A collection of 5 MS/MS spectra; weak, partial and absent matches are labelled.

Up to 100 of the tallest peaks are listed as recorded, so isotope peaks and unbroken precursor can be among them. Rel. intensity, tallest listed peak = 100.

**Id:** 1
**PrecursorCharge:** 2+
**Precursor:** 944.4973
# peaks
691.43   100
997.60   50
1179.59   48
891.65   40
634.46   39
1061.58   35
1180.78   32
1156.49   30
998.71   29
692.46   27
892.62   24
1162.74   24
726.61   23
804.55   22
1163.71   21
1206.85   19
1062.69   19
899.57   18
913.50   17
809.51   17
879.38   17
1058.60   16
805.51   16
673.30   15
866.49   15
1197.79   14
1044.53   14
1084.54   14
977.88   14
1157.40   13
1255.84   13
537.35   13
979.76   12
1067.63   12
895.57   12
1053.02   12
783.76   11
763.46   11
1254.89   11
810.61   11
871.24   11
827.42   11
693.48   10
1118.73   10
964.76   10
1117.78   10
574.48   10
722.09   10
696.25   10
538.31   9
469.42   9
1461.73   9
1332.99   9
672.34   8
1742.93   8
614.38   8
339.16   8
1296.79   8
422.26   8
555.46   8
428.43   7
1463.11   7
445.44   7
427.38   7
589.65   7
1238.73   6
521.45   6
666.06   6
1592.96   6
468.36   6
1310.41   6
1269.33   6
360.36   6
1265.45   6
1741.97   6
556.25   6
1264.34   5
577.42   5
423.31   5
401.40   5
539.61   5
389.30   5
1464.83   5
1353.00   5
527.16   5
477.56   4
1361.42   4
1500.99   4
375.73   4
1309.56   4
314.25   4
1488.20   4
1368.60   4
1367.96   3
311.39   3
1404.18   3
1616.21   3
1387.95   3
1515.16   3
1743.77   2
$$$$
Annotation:
  691.43 y6
  997.60 b9
  891.65 y8
  634.46 y5
  1061.58 y10
  998.71 b9 isotope
  692.46 y6 isotope
  892.62 y8 isotope
  1162.74 y11
  726.61 b6
  804.55 y7
  1163.71 y11 isotope
  1062.69 y10 isotope
  809.51 b7-H2O
  866.49 b8-H2O
  1197.79 b11
  1084.54 b10
  537.35 y4
  1254.89 b12
  810.61 b7-H2O isotope
  827.42 b7
  1461.73 y14
  422.26 y3
  427.38 b3
  1741.97 b16
  314.25 b2
Leading candidate: [Delta:H(2)C(2)]-TWIEGLTGLSIGPDFQK - 90%
Mods: an acetaldehyde adduct on the N-terminus | Intensity explained: 46% | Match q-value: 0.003 | Measured neutral mass: 1886.980 Da | Order taken from the database: T1-W2, E4-L6, G8-L9, F15-Q16

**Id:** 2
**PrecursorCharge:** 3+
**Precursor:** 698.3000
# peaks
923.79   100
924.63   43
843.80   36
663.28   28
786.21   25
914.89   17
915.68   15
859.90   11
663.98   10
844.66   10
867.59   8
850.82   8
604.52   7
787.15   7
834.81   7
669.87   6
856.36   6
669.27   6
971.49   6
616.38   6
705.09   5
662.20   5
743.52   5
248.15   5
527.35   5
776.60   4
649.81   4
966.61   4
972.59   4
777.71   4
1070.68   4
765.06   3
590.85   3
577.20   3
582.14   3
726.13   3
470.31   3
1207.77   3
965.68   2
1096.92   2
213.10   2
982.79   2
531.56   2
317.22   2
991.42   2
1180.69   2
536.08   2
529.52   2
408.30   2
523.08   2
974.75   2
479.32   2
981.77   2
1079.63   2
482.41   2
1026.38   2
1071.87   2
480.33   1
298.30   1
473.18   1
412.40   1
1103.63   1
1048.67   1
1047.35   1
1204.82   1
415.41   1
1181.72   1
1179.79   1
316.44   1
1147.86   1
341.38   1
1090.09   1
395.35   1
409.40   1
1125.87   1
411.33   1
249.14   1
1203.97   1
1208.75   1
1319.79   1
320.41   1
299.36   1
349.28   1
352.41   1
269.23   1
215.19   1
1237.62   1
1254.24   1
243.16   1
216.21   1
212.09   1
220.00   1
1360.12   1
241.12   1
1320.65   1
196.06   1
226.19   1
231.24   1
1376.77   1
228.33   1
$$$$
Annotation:
  923.79 y14 2+
  843.80 y13 2+
  786.21 y12 2+
  914.89 y14-NH3 2+ or y14-H2O 2+
  604.52 y9 2+
  856.36 y6
  971.49 y7
  743.52 y5
  248.15 b2
  527.35 y3
  972.59 y7 isotope
  1070.68 y8
  1207.77 y9
  1071.87 y8 isotope
  1208.75 y9 isotope
Leading candidate: SC[Carbamidomethyl]C[Carbamidomethyl]DYSLHVDISEWH[Carbamidomethyl]K - 55%; or SC[Carbamidomethyl]C[Carbamidomethyl]DYSLHVDISE[Carbamidomethyl]WHK - 15%
Localization is not certain.
Measured neutral mass: 2091.878 Da

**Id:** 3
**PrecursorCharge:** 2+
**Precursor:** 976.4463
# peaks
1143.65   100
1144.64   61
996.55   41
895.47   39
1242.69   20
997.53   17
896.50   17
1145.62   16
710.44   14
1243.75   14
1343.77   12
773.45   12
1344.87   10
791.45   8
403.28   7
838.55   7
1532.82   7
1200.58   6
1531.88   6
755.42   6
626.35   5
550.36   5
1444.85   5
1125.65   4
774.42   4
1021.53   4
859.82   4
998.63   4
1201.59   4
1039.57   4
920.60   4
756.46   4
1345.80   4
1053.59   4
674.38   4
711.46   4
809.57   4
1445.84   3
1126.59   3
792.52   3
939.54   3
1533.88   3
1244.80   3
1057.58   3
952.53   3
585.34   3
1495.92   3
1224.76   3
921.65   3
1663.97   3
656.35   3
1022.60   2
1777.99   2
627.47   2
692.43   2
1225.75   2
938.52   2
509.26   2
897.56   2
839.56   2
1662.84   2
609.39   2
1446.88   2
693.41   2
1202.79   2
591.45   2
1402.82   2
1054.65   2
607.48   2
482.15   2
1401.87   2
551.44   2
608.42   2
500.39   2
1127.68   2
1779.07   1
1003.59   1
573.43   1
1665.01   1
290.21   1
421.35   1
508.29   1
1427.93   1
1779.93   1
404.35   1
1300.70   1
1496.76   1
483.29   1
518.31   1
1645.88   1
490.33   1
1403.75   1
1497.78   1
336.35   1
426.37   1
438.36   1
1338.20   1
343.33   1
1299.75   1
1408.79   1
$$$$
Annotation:
  1143.65 y9
  1144.64 y9 isotope
  996.55 y8
  895.47 y7
  1242.69 y10 or b11
  997.53 y8 isotope
  896.50 y7 isotope
  710.44 b6 or y5
  1343.77 y11
  1344.87 y11 isotope
  791.45 b7-H2O
  838.55 y6
  1532.82 b13-NH3
  1531.88 y13
  550.36 y4
  1444.85 y12
  1125.65 y9-H2O
  1039.57 b9-H2O
  809.57 b7
  1445.84 y12 isotope
  792.52 b7-H2O isotope
  939.54 b8-NH3
  1533.88 b13-NH3 isotope
  1057.58 b9
  1663.97 b14 isotope
  1777.99 b15
  938.52 b8-H2O
  839.56 y6 isotope
  1662.84 b14
  609.39 b5
  591.45 b5-H2O
  551.44 y4 isotope
  1779.07 b15 isotope
Leading candidate: FSE[Carbamidomethyl]STTVFTGQC[Carbamidomethyl]FIDR - 75%; or [Carbamidomethyl]-FSESTTVFTGQC[Carbamidomethyl]FIDR - 15%
Localization is not certain.
Measured neutral mass: 1950.878 Da

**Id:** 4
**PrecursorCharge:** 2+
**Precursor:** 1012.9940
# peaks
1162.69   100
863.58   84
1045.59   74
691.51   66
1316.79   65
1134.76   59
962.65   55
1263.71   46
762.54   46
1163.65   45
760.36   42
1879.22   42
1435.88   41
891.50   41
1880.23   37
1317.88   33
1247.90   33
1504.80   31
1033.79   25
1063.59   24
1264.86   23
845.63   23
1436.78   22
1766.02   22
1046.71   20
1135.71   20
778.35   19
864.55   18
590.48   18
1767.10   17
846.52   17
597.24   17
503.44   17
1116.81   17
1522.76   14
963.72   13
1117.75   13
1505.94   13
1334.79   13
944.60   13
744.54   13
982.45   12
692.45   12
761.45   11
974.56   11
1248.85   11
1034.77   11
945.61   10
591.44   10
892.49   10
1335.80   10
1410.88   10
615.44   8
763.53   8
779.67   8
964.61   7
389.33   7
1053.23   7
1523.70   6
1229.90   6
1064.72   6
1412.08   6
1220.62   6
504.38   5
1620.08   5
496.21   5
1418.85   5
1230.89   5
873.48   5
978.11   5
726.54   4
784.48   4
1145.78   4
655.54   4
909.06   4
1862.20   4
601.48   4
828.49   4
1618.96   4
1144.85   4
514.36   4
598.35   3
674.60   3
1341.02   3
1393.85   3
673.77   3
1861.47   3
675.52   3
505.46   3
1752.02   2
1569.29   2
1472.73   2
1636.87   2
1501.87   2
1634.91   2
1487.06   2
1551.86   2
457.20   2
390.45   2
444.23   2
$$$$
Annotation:
  1162.69 b11
  863.58 y8
  1045.59 b10-H2O
  691.51 y6
  1316.79 b13-H2O
  1134.76 y11
  962.65 y9
  1263.71 b12
  762.54 y7
  1163.65 b11 isotope
  760.36 b7-H2O
  1435.88 b14
  891.50 b8
  1317.88 b13-H2O isotope
  1247.90 y12
  1504.80 b15-H2O
  1033.79 y10
  1063.59 b10
  1264.86 b12 isotope
  845.63 y8-H2O
  1436.78 b14 isotope
  1766.02 b17
  1046.71 b10-H2O isotope
  1135.71 y11 isotope
  778.35 b7
  864.55 y8 isotope
  590.48 y5
  1767.10 b17 isotope
  597.24 b6-H2O
  503.44 y4
  1116.81 y11-H2O
  1522.76 b15
  963.72 y9 isotope
  1505.94 b15-H2O isotope
  1334.79 b13
  944.60 y9-H2O
  744.54 y7-H2O
  692.45 y6 isotope
  761.45 b7-H2O isotope
  974.56 b9-H2O
  1248.85 y12 isotope
  1034.77 y10 isotope
  892.49 b8 isotope
  1335.80 b13 isotope
  1410.88 y13
  615.44 b6
  763.53 y7 isotope
  389.33 y3
  1523.70 b15 isotope
  1229.90 y12-H2O
  1064.72 b10 isotope
  1412.08 y13 isotope
  504.38 y4 isotope
  496.21 b5-H2O
  873.48 b8-H2O
  909.06 y17 2+
  1618.96 b16-H2O
  514.36 b5
  1393.85 y13-NH3
  1636.87 b16
  1551.86 y15-NH3
  457.20 b4
  390.45 y3 isotope
Leading candidate: GEFTGTYITAVTATSNEIK and a sodium ion in place of a proton (+21.982 Da), position not fixed by the fragments - 90%
Measured neutral mass: 2023.973 Da

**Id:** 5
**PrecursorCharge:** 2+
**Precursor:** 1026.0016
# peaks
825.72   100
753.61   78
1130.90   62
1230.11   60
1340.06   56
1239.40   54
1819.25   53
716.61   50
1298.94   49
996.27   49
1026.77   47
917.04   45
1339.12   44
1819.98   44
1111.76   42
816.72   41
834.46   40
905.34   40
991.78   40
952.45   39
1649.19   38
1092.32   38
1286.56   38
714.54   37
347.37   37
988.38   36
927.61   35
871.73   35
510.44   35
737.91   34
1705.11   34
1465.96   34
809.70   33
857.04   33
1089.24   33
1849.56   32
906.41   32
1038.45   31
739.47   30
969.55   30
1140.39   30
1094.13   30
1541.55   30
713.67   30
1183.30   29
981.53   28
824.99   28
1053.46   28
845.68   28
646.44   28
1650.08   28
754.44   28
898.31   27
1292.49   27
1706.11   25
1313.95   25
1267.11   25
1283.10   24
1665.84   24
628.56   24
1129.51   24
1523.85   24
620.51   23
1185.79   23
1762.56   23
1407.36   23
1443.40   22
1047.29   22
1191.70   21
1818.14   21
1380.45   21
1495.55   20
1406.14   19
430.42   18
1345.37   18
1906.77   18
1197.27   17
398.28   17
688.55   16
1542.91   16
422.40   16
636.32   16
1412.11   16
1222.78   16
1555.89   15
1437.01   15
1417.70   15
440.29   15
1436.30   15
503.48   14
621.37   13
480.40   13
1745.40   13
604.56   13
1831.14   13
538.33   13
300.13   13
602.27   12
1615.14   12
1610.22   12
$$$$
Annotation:
  753.61 y6
  1298.94 b12
  1339.12 y11
  1649.19 y14
  347.37 y3
  510.44 y4
  1705.11 b15
  713.67 b7
  1650.08 y14 isotope
  754.44 y6 isotope
  1706.11 b15 isotope
  1523.85 b14-H2O
  620.51 y10 2+ or y5-H2O
  1185.79 b11
  1818.14 b16
  1222.78 y10-NH3
Leading candidate: [Formyl]-VFGAPNVVEDEIDQYLSK - 35%
Measured neutral mass: 2049.989 Da

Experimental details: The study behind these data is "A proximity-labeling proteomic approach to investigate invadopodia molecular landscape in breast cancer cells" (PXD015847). The sample is from Homo sapiens. BioID proximity biotinylation was used to map the in-cell neighbours of the invadopodia protein Tks5 in MDA-MB-231 breast cancer cells seeded on gelatin. Biotinylated proteins captured from cells expressing full-length Tks5-BirA*, PX-domain-deleted Tks5-BirA* (short form, not localized to invadopodia) or BirA* alone were compared by label-free quantification, with biological duplicates each injected three times. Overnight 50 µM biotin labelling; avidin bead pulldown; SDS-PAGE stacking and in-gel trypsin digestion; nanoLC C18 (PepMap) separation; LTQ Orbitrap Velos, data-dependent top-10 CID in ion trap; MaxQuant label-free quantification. Digestion of the proteins employed trypsin. Mass spectrometer used: LTQ Orbitrap Velos. Fragment m/z values are accurate only to about 0.5.